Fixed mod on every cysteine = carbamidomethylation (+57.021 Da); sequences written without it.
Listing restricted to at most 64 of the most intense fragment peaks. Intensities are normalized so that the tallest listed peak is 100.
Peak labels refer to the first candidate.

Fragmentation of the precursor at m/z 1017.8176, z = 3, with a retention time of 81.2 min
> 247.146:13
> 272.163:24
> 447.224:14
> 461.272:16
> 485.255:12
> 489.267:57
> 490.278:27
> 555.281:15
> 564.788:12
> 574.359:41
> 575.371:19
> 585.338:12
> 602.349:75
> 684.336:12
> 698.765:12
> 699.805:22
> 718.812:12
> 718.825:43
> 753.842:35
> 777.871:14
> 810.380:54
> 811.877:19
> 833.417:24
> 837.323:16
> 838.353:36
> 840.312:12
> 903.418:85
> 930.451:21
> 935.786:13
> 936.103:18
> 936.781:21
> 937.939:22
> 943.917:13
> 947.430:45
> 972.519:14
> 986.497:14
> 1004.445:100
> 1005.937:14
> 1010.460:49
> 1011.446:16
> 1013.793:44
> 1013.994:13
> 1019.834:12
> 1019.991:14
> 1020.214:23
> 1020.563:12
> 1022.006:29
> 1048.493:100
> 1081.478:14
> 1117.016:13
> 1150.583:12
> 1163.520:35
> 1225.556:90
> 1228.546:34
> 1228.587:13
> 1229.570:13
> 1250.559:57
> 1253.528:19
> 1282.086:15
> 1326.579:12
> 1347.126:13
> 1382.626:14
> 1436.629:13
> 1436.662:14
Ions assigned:
- y5, 555.281
- y10, 1010.460
- y11 +A, 1081.478
- y24++, 1225.556
- y25++ +L, 1282.086
- b2 +FV, 247.146
- b4 +LE, 489.267
- b5 +L, 602.349
- y8-H2O, 838.353
- a4, 461.272
- a5, 574.359
Match: FVLELPDCTLAHFALGADAPGDADAPDPR
How sure: about even

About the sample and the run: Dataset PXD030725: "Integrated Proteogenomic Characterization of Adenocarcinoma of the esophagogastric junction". The sample under study is from Homo sapiens. Sample conditions: material: esophagogastric junction tissue. Enzyme: trypsin. The experiment used autoflex as its mass spectrometer.